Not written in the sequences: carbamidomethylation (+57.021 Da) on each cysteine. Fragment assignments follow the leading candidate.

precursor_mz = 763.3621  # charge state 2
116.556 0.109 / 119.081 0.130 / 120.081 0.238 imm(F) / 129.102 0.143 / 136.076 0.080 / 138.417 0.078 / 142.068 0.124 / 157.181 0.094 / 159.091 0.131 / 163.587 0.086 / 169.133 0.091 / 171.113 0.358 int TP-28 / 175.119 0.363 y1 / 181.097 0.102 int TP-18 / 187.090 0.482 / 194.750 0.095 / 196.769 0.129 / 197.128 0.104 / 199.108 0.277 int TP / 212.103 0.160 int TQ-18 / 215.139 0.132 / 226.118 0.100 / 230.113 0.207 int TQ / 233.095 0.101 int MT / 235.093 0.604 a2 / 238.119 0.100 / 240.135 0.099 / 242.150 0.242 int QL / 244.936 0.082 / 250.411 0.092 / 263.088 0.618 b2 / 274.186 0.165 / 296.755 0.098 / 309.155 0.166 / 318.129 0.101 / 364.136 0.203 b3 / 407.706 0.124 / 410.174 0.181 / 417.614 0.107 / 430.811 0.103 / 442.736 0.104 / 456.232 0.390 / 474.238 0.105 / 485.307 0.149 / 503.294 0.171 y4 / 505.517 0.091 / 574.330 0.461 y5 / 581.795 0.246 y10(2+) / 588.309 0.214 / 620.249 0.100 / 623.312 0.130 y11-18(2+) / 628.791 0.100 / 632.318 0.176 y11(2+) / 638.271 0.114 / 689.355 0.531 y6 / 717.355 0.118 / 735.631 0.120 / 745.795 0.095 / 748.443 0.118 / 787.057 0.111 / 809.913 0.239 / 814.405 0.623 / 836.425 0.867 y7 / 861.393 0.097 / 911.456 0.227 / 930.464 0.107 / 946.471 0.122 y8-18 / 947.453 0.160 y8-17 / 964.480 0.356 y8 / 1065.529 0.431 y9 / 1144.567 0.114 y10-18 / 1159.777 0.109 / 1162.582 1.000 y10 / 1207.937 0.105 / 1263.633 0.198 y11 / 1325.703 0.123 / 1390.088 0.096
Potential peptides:
- MMTPTQFDASQLR - 99%
Mods: none
Chemical formula: C64H104N18O21S2
Theoretical neutral mass: 1524.7065 Da
Error: +2.1 ppm
Intensity explained: 54%
Backbone bonds with an ion: 9 of 12
Cleavage: one end was not made by the enzyme
Order not shown by the fragments: S10-L12

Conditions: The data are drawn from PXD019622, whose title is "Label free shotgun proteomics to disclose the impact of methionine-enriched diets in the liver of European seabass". Sample origin: Dicentrarchus labrax. Sample conditions: material: liver; time: 85 days of feeding. The sample was digested using trypsin. Spectra were acquired on Q Exactive.